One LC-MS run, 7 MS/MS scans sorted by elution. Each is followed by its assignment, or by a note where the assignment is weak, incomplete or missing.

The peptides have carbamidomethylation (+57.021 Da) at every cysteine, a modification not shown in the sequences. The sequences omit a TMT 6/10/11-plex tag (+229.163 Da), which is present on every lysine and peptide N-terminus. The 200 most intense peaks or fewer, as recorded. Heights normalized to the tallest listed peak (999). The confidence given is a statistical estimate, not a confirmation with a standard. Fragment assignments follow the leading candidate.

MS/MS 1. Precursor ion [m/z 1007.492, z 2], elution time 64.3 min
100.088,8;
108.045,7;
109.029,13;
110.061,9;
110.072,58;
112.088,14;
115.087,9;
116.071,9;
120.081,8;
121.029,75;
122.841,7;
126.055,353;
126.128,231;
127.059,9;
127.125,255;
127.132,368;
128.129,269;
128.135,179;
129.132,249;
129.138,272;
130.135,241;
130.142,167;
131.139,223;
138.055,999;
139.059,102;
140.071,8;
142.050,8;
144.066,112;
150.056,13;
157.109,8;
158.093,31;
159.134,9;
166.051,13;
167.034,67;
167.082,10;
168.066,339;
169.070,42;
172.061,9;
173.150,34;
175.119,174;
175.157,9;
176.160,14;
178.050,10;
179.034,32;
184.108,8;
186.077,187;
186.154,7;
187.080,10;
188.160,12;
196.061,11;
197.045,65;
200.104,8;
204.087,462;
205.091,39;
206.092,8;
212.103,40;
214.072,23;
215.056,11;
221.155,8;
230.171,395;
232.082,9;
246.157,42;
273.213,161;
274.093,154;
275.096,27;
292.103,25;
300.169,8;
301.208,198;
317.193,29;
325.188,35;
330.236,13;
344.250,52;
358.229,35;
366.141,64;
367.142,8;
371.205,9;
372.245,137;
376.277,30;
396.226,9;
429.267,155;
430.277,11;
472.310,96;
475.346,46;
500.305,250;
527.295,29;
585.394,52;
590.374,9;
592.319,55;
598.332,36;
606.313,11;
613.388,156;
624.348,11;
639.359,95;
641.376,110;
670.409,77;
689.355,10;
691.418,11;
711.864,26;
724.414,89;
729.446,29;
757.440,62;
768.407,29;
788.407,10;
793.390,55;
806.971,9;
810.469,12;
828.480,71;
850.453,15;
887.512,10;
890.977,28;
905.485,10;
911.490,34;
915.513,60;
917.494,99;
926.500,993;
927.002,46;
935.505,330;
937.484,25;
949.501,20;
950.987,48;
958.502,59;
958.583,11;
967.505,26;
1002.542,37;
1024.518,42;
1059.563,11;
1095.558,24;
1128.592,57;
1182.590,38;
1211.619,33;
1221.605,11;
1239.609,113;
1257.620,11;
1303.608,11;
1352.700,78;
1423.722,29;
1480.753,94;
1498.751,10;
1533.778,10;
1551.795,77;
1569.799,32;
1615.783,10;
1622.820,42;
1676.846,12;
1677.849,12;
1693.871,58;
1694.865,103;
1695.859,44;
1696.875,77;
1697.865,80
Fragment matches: 175.119 [y1], 246.157 [y2], 317.193 [y3], 430.277 [y4], 641.376 [y6], 788.407 [y7], 301.208 [b1], 372.245 [b2], 429.267 [b3], 500.305 [b4], 613.388 [b5], 670.409 [b6], 757.440 [b7], 828.480 [b8], 915.513 [b9], 1002.542 [b10], 1059.563 [b11], 157.109 [y1-H2O], 158.093 [y1-NH3], 300.169 [y3-NH3], 527.295 [y5-NH3], 624.348 [y6-NH3], 724.414 [y7-CH4SO], 1303.608 [y14-H3PO4], 1615.783 [y18-H3PO4], 810.469 [b8-H2O], 1128.592 [b12-H3PO4], 273.213 [a1], 344.250 [a2], 472.310 [a4], 585.394 [a5], 729.446 [a7], 887.512 [a9], 958.502 [parent-H3PO4++], 200.104 [int(AGA)], 325.188 [int(PNL)], 396.226 [int(PNLA)], 112.088 [immonium R-NH3], 230.171 [cleaved tag], 126.128 [tag reporter], 127.125 [tag reporter], 127.132 [tag reporter], 128.129 [tag reporter], 128.135 [tag reporter], 129.132 [tag reporter], 129.138 [tag reporter], 130.135 [tag reporter], 130.142 [tag reporter], 131.139 [tag reporter]
Proposed sequence: AAGALGSASSGS[Phospho]M[Oxidation]PNLAAR, probability 0.98
Mods: phosphorylation on S12 and oxidation on M13
Source protein: FERM domain-containing protein 4A (Frmd4a, Q8BIE6)

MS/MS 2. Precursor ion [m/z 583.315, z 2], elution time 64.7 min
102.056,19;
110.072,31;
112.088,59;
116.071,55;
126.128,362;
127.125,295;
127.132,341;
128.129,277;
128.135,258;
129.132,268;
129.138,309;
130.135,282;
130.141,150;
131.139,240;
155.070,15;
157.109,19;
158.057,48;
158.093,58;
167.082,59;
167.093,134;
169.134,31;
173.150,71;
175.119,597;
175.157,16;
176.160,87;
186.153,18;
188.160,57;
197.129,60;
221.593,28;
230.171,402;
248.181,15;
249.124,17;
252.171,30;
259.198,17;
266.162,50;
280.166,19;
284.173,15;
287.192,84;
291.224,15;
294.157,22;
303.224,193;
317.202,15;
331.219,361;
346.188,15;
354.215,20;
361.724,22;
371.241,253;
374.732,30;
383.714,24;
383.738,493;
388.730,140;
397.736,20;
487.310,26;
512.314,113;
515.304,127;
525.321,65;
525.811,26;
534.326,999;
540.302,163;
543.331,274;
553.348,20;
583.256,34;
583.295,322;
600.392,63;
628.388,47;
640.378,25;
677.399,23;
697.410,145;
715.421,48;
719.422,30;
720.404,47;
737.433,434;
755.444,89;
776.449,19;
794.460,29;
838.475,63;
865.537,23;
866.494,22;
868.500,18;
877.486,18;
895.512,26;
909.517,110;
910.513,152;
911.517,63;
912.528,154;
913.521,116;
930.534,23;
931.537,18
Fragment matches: 175.119 [y1], 371.241 [y3], 331.219 [b1], 515.304 [b3], 628.388 [b4], 157.109 [y1-H2O], 158.093 [y1-NH3], 354.215 [y3-NH3], 553.348 [y5-H3PO4], 640.378 [y6-H3PO4], 737.433 [y7-H3PO4], 697.410 [b5-H3PO4], 794.460 [b6-H3PO4], 303.224 [a1], 487.310 [a3], 600.392 [a4], 534.326 [parent-H3PO4++], 169.134 [int(PV-CO)], 197.129 [int(PV)], 112.088 [immonium R-NH3], 230.171 [cleaved tag], 126.128 [tag reporter], 127.125 [tag reporter], 127.132 [tag reporter], 128.129 [tag reporter], 128.135 [tag reporter], 129.132 [tag reporter], 129.138 [tag reporter], 130.135 [tag reporter], 130.141 [tag reporter], 131.139 [tag reporter]
Proposed sequence: TPSIS[Phospho]PVR, probability 0.99
Mods: phosphorylation on S5
Source protein: Catenin delta-2 (Ctnnd2, O35927)

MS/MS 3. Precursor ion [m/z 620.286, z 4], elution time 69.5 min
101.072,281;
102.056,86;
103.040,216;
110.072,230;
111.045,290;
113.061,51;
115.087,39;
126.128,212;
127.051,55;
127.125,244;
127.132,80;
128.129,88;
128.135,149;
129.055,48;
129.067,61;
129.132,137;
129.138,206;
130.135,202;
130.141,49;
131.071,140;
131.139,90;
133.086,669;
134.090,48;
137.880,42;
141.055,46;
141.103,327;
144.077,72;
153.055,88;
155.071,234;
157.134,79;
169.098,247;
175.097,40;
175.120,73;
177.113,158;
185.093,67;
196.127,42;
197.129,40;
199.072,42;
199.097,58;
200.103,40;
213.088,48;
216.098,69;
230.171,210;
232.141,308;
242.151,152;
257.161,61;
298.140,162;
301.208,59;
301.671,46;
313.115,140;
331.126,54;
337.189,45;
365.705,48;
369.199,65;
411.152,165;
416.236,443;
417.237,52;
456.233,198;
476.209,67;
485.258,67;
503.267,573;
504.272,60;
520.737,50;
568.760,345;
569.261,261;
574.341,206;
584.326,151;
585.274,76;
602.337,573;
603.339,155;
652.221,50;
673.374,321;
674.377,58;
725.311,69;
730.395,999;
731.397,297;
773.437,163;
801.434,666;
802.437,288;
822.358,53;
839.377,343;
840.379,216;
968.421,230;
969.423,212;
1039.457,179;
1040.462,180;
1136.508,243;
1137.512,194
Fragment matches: 175.120 [y1], 232.141 [y2], 369.199 [y3], 456.233 [y4], 585.274 [y5], 301.208 [b1], 416.236 [b2], 503.267 [b3], 602.337 [b4], 673.374 [b5], 730.395 [b6], 801.434 [b7], 839.377 [y8-H3PO4], 968.421 [y9-H3PO4], 1039.457 [y10-H3PO4], 1136.508 [y11-H3PO4], 568.760 [y11-H3PO4++], 485.258 [b3-H2O], 584.326 [b4-H2O], 574.341 [a4], 773.437 [a7], 129.067 [int(AG)], 141.103 [int(PA-CO)], 169.098 [int(PA)], 185.093 [int(DP-CO)], 200.103 [int(AGA)], 213.088 [int(DP)], 216.098 [int(QS)], 242.151 [int(IQ)], 298.140 [int(PAE)], 313.115 [int(QSD-H2O)], 331.126 [int(QSD)], 101.072 [immonium Q], 102.056 [immonium E], 110.072 [immonium H], 230.171 [cleaved tag], 126.128 [tag reporter], 127.125 [tag reporter], 127.132 [tag reporter], 128.129 [tag reporter], 128.135 [tag reporter], 129.132 [tag reporter], 129.138 [tag reporter], 130.135 [tag reporter], 130.141 [tag reporter], 131.139 [tag reporter], 417.237 [b2 isotope], 504.272 [b3 isotope], 569.261 [y11-H3PO4++ isotope], 603.339 [b4 isotope], 674.377 [b5 isotope], 731.397 [b6 isotope], 802.437 [b7 isotope], 840.379 [y8-H3PO4 isotope], 969.423 [y9-H3PO4 isotope], 1040.462 [y10-H3PO4 isotope], 1137.512 [y11-H3PO4 isotope]
Proposed sequence: ADSVAGAIQSDPAEGS[Phospho]QESHGR, probability 0.99
Mods: phosphorylation on S16
Source protein: Receptor-type tyrosine-protein phosphatase N2 (Ptprn2, P80560)

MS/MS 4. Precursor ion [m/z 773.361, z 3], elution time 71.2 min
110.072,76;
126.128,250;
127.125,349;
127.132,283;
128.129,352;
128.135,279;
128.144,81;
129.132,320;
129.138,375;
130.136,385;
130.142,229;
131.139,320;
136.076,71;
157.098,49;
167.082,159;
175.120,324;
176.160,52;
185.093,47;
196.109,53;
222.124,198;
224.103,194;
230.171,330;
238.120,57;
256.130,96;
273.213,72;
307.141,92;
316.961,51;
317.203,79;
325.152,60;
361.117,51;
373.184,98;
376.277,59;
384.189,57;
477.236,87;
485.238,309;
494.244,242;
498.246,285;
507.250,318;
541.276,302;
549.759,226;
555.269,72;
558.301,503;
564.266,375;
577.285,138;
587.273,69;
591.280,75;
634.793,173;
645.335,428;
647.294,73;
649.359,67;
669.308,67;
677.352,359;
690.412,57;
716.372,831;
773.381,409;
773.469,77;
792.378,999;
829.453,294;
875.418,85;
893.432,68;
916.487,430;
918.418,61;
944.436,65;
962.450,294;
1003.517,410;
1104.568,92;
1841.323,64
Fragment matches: 175.120 [y1], 558.301 [y5], 645.335 [y6], 716.372 [y7], 829.453 [y8], 916.487 [y9], 1003.517 [y10], 1104.568 [y11], 317.203 [b1], 477.236 [b2], 564.266 [b3], 677.352 [b4], 792.378 [b5], 893.432 [b6], 373.184 [y3-NH3], 222.124 [y4-H2O++], 541.276 [y5-NH3], 875.418 [b6-H2O], 962.450 [b7-H3PO4], 649.359 [a4], 157.098 [int(SP-CO)], 167.082 [int(SP-H2O)], 185.093 [int(SP)], 238.120 [int(PGT-H2O)], 256.130 [int(PGT)], 384.189 [int(PASQ)], 230.171 [cleaved tag], 126.128 [tag reporter], 127.125 [tag reporter], 127.132 [tag reporter], 128.129 [tag reporter], 128.135 [tag reporter], 129.132 [tag reporter], 129.138 [tag reporter], 130.136 [tag reporter], 130.142 [tag reporter], 131.139 [tag reporter]
Proposed sequence: SCSIDTS[Phospho]PGTSSLASPASQR, probability 0.98
Mods: phosphorylation on S7
Source protein: LIM domain kinase 1 (Limk1, P53668)

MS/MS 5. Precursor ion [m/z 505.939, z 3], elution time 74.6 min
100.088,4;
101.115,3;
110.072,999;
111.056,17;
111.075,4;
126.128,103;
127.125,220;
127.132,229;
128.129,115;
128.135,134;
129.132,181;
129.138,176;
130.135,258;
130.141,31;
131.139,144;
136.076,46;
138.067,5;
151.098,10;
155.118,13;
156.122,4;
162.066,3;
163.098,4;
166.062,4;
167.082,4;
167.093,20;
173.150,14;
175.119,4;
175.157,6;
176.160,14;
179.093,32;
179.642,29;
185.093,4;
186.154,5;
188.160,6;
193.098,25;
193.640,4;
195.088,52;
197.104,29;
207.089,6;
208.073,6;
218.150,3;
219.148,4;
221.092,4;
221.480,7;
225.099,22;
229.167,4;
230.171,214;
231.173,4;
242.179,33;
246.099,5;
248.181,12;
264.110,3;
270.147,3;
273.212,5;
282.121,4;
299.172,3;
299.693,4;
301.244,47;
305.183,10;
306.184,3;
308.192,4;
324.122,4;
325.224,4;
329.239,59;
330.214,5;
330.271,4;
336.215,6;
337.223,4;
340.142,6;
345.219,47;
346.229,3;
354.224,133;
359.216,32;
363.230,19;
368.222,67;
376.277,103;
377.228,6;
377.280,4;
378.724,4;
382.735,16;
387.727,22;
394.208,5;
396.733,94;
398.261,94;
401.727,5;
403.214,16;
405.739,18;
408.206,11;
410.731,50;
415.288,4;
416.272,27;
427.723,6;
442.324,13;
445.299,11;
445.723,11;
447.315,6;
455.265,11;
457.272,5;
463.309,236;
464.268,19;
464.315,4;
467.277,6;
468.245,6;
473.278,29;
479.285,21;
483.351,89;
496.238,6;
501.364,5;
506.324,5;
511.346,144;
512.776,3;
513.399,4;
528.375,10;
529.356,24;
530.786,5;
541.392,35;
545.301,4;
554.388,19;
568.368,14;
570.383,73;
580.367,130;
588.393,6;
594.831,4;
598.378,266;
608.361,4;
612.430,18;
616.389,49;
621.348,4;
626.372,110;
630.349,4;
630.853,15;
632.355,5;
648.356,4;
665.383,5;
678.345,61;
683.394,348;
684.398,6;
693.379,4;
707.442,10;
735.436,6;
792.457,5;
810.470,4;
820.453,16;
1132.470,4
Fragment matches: 376.277 [y1], 463.309 [y2], 626.372 [y3], 683.394 [y4], 820.453 [y5], 410.731 [y5++], 329.239 [b1], 496.238 [b2], 445.723 [b6++], 445.299 [y2-H2O], 608.361 [y3-H2O], 665.383 [y4-H2O], 401.727 [y5-H2O++], 545.301 [y8-H3PO4++], 398.261 [b2-H3PO4], 511.346 [b3-H3PO4], 598.378 [b4-H3PO4], 678.345 [b4-H2O], 735.436 [b5-H3PO4], 368.222 [b5-H3PO4++], 408.206 [b5-H2O++], 792.457 [b6-H3PO4], 396.733 [b6-H3PO4++], 301.244 [a1], 468.245 [a2], 473.278 [parent-H3PO4+++], 167.093 [int(HG-CO)], 193.098 [int(GY-CO)], 195.088 [int(HG)], 197.104 [int(SH-CO)], 207.089 [int(SH-H2O)], 221.092 [int(GY)], 225.099 [int(SH)], 264.110 [int(SHG-H2O)], 282.121 [int(SHG)], 110.072 [immonium H], 136.076 [immonium Y], 230.171 [cleaved tag], 126.128 [tag reporter], 127.125 [tag reporter], 127.132 [tag reporter], 128.129 [tag reporter], 128.135 [tag reporter], 129.132 [tag reporter], 129.138 [tag reporter], 130.135 [tag reporter], 130.141 [tag reporter], 131.139 [tag reporter], 111.075 [immonium H isotope], 231.173 [cleaved tag isotope], 377.280 [y1 isotope], 464.315 [y2 isotope], 684.398 [y4 isotope]
Proposed sequence: VS[Phospho]LSHGYSK, probability 0.65; else VSLS[Phospho]HGYSK, probability 0.35
The peaks do not settle the modification site.
Source protein: RalBP1-associated Eps domain-containing protein 2 (Reps2, Q80XA6)

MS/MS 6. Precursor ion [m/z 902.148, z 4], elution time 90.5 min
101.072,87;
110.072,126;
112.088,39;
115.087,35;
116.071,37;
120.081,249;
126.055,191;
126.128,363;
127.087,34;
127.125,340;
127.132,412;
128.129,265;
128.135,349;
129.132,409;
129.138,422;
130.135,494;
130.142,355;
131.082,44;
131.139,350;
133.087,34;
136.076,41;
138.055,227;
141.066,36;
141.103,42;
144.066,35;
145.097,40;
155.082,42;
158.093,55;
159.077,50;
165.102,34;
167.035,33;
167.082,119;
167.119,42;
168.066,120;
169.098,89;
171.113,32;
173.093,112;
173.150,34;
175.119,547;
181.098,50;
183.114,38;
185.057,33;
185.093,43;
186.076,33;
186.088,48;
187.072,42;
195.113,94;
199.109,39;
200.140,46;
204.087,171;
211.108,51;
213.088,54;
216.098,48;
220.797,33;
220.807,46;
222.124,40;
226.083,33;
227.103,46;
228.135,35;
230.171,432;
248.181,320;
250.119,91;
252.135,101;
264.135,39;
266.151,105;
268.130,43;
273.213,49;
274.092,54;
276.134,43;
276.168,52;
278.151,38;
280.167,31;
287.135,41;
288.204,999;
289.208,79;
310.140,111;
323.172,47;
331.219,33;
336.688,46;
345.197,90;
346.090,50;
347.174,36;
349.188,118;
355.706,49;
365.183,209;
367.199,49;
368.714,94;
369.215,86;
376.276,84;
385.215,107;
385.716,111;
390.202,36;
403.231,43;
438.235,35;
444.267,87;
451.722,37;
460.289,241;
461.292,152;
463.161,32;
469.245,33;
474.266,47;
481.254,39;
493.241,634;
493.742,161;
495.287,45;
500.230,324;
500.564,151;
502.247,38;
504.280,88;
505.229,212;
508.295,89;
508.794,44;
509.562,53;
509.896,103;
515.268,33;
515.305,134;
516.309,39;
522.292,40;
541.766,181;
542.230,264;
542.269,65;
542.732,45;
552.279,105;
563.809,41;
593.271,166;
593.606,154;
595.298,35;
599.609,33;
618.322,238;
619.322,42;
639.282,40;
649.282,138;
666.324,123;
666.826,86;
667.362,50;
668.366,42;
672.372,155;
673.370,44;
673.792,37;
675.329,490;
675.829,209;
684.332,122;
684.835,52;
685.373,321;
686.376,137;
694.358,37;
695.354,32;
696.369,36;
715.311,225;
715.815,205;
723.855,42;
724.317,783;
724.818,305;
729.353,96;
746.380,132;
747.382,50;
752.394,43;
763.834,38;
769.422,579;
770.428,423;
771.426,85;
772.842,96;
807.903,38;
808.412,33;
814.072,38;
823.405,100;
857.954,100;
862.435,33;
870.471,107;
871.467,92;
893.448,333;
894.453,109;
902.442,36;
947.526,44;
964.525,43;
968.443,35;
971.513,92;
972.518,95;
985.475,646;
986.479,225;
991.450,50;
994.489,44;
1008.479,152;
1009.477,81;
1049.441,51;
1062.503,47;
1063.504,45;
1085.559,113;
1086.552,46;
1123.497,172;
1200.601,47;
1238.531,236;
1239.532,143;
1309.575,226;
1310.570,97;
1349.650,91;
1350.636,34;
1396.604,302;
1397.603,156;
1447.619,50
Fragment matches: 175.119 [y1], 288.204 [y2], 403.231 [y3], 504.280 [y4], 618.322 [y5], 746.380 [y6], 893.448 [y7], 1008.479 [y8], 1123.497 [y9], 1238.531 [y10], 1309.575 [y11], 1396.604 [y12], 390.202 [b1], 505.229 [b2], 649.282 [b4], 451.722 [b6++], 542.230 [b7++], 639.282 [b9++], 158.093 [y1-NH3], 729.353 [y6-NH3], 365.183 [y6-NH3++], 991.450 [y8-NH3], 985.475 [b7-H3PO4], 493.241 [b7-H3PO4++], 541.766 [b8-H3PO4++], 673.792 [b10-H2O++], 1447.619 [b11-H3PO4], 724.317 [b11-H3PO4++], 772.842 [b12-H3PO4++], 131.082 [int(SA-CO)], 141.066 [int(SA-H2O)], 141.103 [int(PA-CO)], 145.097 [int(AT-CO)], 155.082 [int(AT-H2O)], 159.077 [int(SA)], 167.082 [int(SP-H2O)], 167.119 [int(PP-CO)], 169.098 [int(PA)], 173.093 [int(AT)], 185.093 [int(SP)], 186.088 [int(AN)], 187.072 [int(AD)], 195.113 [int(PP)], 200.140 [int(NL-CO)], 216.098 [int(NT)], 228.135 [int(NL)], 266.151 [int(PPA)], 276.134 [int(FQ)], 287.135 [int(TAN)], 346.090 [int(DDD)], 367.199 [int(PPAT)], 438.235 [int(PPATA)], 463.161 [int(T[Phospho]PPS)], 552.279 [int(PPATAN)], 101.072 [immonium Q], 112.088 [immonium R-NH3], 120.081 [immonium F], 230.171 [cleaved tag], 126.128 [tag reporter], 127.125 [tag reporter], 127.132 [tag reporter], 128.129 [tag reporter], 128.135 [tag reporter], 129.132 [tag reporter], 129.138 [tag reporter], 130.135 [tag reporter], 130.142 [tag reporter], 131.139 [tag reporter], 289.208 [y2 isotope], 493.742 [b7-H3PO4++ isotope], 542.269 [b8-H3PO4++ isotope], 542.732 [b7++ isotope], 619.322 [y5 isotope], 724.818 [b11-H3PO4++ isotope], 747.382 [y6 isotope], 894.453 [y7 isotope], 986.479 [b7-H3PO4 isotope], 1009.477 [y8 isotope], 1239.532 [y10 isotope], 1310.570 [y11 isotope], 1397.603 [y12 isotope]
Proposed sequence: CDGSPRT[Phospho]PPST[Phospho]PPATANLSADDDFQNTDLR, probability 0.65; else CDGSPRT[Phospho]PPS[Phospho]TPPATANLSADDDFQNTDLR, probability 0.25
The peaks do not settle the modification site.
Source protein: Deoxynucleoside triphosphate triphosphohydrolase SAMHD1 (Samhd1, Q60710)

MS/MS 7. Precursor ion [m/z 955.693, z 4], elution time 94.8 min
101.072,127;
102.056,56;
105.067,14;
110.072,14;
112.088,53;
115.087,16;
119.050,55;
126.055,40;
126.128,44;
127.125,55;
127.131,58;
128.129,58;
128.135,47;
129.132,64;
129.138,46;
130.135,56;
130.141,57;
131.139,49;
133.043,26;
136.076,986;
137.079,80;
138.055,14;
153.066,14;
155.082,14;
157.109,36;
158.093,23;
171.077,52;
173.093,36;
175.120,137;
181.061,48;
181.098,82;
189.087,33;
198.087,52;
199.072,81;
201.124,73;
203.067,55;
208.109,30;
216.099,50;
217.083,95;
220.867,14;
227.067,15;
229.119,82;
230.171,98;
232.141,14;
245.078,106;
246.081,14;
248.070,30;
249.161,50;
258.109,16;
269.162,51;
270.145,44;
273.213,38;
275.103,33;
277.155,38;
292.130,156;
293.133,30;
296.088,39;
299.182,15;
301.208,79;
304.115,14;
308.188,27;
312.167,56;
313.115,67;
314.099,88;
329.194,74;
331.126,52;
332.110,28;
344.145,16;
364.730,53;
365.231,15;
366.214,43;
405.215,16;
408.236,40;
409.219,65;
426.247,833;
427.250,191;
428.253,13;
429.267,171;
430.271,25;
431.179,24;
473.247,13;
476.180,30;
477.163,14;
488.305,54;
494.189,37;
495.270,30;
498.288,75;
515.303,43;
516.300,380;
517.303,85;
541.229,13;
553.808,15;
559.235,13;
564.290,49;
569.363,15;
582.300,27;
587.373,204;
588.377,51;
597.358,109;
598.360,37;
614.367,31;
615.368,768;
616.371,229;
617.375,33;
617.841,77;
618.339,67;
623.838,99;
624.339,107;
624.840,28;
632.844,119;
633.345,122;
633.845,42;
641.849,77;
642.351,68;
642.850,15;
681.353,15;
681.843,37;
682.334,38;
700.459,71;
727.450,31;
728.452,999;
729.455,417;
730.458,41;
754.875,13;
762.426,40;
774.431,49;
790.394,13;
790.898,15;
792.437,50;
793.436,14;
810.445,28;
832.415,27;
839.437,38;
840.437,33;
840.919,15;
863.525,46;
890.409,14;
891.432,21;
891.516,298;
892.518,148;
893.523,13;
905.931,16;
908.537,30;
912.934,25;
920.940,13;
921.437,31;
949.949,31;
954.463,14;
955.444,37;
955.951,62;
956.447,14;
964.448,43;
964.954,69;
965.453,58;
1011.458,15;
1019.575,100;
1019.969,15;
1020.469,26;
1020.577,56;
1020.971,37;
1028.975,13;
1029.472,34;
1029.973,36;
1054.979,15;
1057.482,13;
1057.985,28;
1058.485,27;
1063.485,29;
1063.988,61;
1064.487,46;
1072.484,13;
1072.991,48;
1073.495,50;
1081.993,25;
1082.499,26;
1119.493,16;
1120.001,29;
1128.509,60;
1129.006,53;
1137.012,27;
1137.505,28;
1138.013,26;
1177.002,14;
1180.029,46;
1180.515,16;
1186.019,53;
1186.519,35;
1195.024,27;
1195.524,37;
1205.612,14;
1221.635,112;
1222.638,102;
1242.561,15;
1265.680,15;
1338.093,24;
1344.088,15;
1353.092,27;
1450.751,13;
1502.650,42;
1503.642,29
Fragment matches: 175.120 [y1], 232.141 [y2], 329.194 [y3], 426.247 [y4], 890.409 [y8], 301.208 [b1], 429.267 [b2], 516.300 [b3], 615.368 [b4], 728.452 [b5], 891.516 [b6], 1019.575 [b7], 1221.635 [b9], 157.109 [y1-H2O], 158.093 [y1-NH3], 312.167 [y3-NH3], 408.236 [y4-H2O], 409.219 [y4-NH3], 495.270 [y5-H3PO4], 582.300 [y6-H3PO4], 792.437 [y8-H3PO4], 632.844 [y13-H3PO4++], 754.875 [y15-H3PO4++], 790.394 [y16-H3PO4++], 840.919 [y17-H3PO4++], 920.940 [y18-H3PO4++], 964.448 [y19-H3PO4++], 1028.975 [y20-H3PO4++], 1072.484 [y21-H3PO4++], 1137.012 [y22-H3PO4++], 1177.002 [y22-H2O++], 498.288 [b3-H2O], 597.358 [b4-H2O], 273.213 [a1], 488.305 [a3], 587.373 [a4], 700.459 [a5], 863.525 [a6], 155.082 [int(PG)], 171.077 [int(TS-H2O)], 173.093 [int(TA)], 189.087 [int(TS)], 198.087 [int(QS-H2O)], 199.072 [int(ES-H2O)], 201.124 [int(LS)], 203.067 [int(SD)], 216.099 [int(QS)], 217.083 [int(ES)], 227.067 [int(DE-H2O)], 229.119 [int(DL)], 245.078 [int(DE)], 248.070 [int(SC)], 249.161 [int(LY-CO)], 277.155 [int(LY)], 292.130 [int(YQ)], 304.115 [int(SES)], 313.115 [int(QSD-H2O)], 314.099 [int(DES-H2O)], 331.126 [int(QSD)], 332.110 [int(DES)], 344.145 [int(DLD)], 405.215 [int(LYQ)], 428.253 [int(QSVL)], 431.179 [int(SDLD)], 494.189 [int(YQSD)], 101.072 [immonium Q], 102.056 [immonium E], 112.088 [immonium R-NH3], 133.043 [immonium C(cam)], 136.076 [immonium Y], 230.171 [cleaved tag], 126.128 [tag reporter], 127.125 [tag reporter], 127.131 [tag reporter], 128.129 [tag reporter], 128.135 [tag reporter], 129.132 [tag reporter], 129.138 [tag reporter], 130.135 [tag reporter], 130.141 [tag reporter], 131.139 [tag reporter], 137.079 [immonium Y isotope], 246.081 [int(DE) isotope], 293.133 [int(YQ) isotope], 427.250 [y4 isotope], 430.271 [b2 isotope], 517.303 [b3 isotope], 588.377 [a4 isotope], 598.360 [b4-H2O isotope], 616.371 [b4 isotope], 617.375 [b4 2nd isotope], 633.345 [y13-H3PO4++ isotope], 633.845 [y13-H3PO4++ 2nd isotope], 729.455 [b5 isotope], 730.458 [b5 2nd isotope], 790.898 [y16-H3PO4++ isotope], 793.436 [y8-H3PO4 isotope], 892.518 [b6 isotope], 893.523 [b6 2nd isotope], 964.954 [y19-H3PO4++ isotope], 965.453 [y19-H3PO4++ 2nd isotope], 1020.577 [b7 isotope], 1137.505 [y22-H3PO4++ isotope], 1138.013 [y22-H3PO4++ 2nd isotope], 1222.638 [b9 isotope]
Proposed sequence: AQSVLYQSDLDESESCTAEDGATSRPLSS[Phospho]PPGR, probability 0.80; else AQSVLYQSDLDESESCTAEDGATSRPLS[Phospho]SPPGR, probability 0.05
The peaks do not settle the modification site.
Source protein: Adhesion G protein-coupled receptor L1 (Adgrl1, Q80TR1)

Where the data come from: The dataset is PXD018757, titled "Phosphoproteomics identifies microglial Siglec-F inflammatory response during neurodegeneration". Sample from Mus musculus. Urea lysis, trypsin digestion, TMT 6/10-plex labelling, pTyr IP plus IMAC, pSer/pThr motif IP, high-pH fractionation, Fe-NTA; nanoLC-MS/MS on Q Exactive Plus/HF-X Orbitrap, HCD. The peptides come from proteins digested with trypsin. The technique used to fragment the peptides was HCD.